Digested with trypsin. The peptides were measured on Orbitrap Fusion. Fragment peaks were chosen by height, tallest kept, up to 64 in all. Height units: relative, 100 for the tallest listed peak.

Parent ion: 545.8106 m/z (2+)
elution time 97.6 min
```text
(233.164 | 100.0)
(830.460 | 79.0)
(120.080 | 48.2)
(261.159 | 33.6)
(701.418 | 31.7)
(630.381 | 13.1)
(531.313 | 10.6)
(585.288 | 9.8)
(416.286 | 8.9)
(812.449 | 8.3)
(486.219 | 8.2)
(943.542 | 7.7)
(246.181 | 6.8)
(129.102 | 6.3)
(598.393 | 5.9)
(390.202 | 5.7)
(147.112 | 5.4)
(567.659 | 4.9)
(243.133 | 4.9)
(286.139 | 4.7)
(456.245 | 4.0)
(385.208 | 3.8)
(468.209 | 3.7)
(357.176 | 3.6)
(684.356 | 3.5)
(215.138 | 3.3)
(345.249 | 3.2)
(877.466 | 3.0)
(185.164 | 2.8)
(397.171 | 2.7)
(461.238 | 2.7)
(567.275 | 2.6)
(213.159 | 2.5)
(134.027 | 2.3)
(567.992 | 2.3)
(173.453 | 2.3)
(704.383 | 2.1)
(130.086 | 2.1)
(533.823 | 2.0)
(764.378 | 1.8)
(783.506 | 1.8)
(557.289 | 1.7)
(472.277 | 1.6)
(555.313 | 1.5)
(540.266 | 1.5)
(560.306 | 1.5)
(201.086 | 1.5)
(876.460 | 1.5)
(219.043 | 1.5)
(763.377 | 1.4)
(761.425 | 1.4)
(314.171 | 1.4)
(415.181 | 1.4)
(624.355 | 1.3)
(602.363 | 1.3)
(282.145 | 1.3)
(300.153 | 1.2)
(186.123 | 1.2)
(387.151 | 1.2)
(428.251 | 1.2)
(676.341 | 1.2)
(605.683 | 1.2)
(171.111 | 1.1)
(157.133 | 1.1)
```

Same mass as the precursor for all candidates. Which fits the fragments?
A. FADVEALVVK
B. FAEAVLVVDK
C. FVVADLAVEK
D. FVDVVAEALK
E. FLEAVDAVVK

Select E (FLEAVDAVVK). Match counts for b and y ions: 5 for A, 3 for B, 3 for C, 7 for D and 14 for E.

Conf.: high, 99%
Interpreted peaks:
147.11,y1
246.18,y2
345.25,y3
416.29,y4
531.31,y5
630.38,y6
701.42,y7
830.46,y8
943.54,y9
472.28,y9++
261.16,b2
390.20,b3
461.24,b4
560.31,b5
129.10,y1-H2O
130.09,y1-NH3
812.45,y8-H2O
233.16,a2
171.11,int(AV)
201.09,int(EA)
215.14,int(LE-CO)
243.13,int(LE)
282.15,int(EAV-H2O)
286.14,int(AVD)
300.15,int(EAV)
314.17,int(LEA)
357.18,int(AVDA)
385.21,int(VDAV)
415.18,int(EAVD)
120.08,immonium F